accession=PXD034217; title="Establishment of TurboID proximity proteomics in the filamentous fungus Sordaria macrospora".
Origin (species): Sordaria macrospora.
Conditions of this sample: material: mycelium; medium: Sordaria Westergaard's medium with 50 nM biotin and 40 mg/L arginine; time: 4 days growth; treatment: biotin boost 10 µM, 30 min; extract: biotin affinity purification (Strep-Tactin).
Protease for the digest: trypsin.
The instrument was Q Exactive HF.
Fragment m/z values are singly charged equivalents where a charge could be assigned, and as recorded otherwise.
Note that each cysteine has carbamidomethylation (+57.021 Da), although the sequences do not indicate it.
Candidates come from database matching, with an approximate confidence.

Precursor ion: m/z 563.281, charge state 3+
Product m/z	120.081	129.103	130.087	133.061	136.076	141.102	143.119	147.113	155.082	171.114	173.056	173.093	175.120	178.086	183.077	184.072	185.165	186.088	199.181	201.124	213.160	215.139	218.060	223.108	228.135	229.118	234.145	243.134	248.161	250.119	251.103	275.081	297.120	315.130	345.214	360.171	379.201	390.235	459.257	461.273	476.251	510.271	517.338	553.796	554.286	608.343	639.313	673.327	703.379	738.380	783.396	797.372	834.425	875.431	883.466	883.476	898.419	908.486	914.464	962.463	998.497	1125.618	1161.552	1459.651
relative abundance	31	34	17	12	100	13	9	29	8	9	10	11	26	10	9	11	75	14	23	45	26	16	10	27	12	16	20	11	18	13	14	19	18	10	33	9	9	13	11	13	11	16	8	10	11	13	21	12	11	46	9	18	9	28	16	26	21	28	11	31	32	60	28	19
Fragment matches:
- 136.076: imm. Y
- 185.165: a2
- 129.103: y1-H2O
- 998.497: y10
- 147.113: y1
- 1161.552: y11
- 213.160: b2
- 248.161: y2
- 297.120: int EAN-H2O
- 130.087: y1-NH3
- 883.466: y9
- 673.327: b6-NH3
- 315.130: int EAN
- 517.338: y5
Ranked matches:
1. VLEANYDGGS[Formyl]HGVLTK (outside chance, 35%)